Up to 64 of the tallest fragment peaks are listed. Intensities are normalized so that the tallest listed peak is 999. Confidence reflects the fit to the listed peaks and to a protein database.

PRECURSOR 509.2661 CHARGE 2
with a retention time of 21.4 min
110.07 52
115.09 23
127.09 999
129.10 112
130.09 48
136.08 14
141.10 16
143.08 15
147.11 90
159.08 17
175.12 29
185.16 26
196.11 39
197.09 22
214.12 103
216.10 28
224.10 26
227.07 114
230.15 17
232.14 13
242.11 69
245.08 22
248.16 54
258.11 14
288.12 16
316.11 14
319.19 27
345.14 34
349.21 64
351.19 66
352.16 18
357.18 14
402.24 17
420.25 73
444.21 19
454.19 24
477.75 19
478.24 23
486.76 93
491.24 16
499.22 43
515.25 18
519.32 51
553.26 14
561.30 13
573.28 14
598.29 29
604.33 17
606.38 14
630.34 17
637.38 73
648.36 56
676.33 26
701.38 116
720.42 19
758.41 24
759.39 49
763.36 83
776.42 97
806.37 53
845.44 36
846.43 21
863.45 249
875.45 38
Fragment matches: 127.09 is a1 | 863.45 is y8 | 129.10 is y1-H2O | 214.12 is a2 | 776.42 is y7 | 147.11 is y1 | 420.25 is y4 | 242.11 is b2 | 349.21 is y3 | 648.36 is y6 | 248.16 is y2 | 519.32 is y5 | 759.39 is y7-NH3 | 130.09 is y1-NH3 | 499.22 is b4 | 845.44 is y8-H2O | 345.14 is SQE internal | 598.29 is b5 | 216.10 is SQ internal | 224.10 is b2-H2O | 758.41 is y7-H2O | 846.43 is y8-NH3 | 444.21 is SQEV internal | 402.24 is y4-H2O | 230.15 is y2-H2O | 630.34 is y6-H2O | 357.18 is QEV internal | 258.11 is QE internal
Candidate peptides: {"(cam)-PSQEVATTK": "likely, 75%"}
Measured neutral mass: 1016.518 Da

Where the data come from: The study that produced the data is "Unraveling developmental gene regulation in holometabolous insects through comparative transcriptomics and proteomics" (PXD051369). Sample from Bombyx mori. The sample: material: whole animal; time: pupa, day 3 post-pupation; stage: pupa. The peptides result from digestion with trypsin. Spectra were acquired by HCD fragmentation; the instrument was Orbitrap Exploris 480.